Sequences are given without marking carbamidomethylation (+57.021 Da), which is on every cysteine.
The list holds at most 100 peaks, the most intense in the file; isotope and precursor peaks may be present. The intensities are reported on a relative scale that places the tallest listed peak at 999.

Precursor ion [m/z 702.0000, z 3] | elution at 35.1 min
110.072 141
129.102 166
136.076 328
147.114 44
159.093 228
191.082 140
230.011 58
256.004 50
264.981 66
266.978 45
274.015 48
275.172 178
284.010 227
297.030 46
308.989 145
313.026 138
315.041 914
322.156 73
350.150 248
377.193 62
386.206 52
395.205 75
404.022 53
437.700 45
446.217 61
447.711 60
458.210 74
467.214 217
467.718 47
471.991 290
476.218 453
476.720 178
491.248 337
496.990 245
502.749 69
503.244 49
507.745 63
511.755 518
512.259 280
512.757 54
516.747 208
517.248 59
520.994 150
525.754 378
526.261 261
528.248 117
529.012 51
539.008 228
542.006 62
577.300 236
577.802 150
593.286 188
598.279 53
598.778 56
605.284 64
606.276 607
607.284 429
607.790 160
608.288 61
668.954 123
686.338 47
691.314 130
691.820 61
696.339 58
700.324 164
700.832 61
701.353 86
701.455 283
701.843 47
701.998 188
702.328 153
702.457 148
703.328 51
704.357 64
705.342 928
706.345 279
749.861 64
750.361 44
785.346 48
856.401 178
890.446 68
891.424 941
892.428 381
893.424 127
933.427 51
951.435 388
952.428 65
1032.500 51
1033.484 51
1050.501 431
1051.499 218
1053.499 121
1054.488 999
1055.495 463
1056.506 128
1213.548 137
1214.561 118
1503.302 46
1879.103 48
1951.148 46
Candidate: HKEPGSGSGGGVYWVDSQ[Deamidated]QK
Est. probability: 95%
Also possible: none
PTMs: deamidation on Q18; Elemental formula: C91H134N26O32; Error: +5.9 ppm; Explained intensity: 64%; Bond coverage: 10 of 19; Taxon: Homo sapiens; Stretches of unproven order: H1-E3, P4-G10, S17-Q18
Ion assignments: y8 = 1054.488, y7 = 891.424, y6 = 705.342, y5 = 606.276, y8+i = 1055.495, b11(2+) = 476.218, b12 = 1050.501, y5+i = 607.284, b11 = 951.435, y7+i = 892.428, b12(2+) = 525.754, y4 = 491.248, imm Y = 136.076, y6+i = 706.345, b12(2+)+i = 526.261, internal YW = 350.150, imm W = 159.093, b12+i = 1051.499, b11-H2O(2+) = 467.214, b12-H2O(2+) = 516.747, p(3+) = 701.998, b11(2+)+i = 476.720, y2 = 275.172, y1-H2O = 129.102, b14(2+) = 700.324, p(3+)+i = 702.328, imm H = 110.072, b13 = 1213.548, b14-H2O(2+) = 691.314, y8+2i = 1056.506, y7+2i = 893.424, b13+i = 1214.561, b3 = 395.205, internal YW-CO = 322.156, b15(2+) = 749.861, b3-H2O = 377.193, y7(2+) = 446.217, b14(2+)+i = 700.832, b14-H2O(2+)+i = 691.820, y5+2i = 608.288, b10(2+) = 447.711, b12-H2O(2+)+i = 517.248, b13-NH3(2+) = 598.778, b13-H2O(2+) = 598.279, y3-H2O = 386.206, b12-NH3 = 1033.484, b11-H2O = 933.427, b12-H2O = 1032.500, b11-H2O(2+)+i = 467.718, y7-NH3(2+) = 437.700, y1 = 147.114, b15(2+)+i = 750.361

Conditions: Sample origin: Homo sapiens. Proteolysis was carried out with trypsin. Peptide fragmentation: HCD.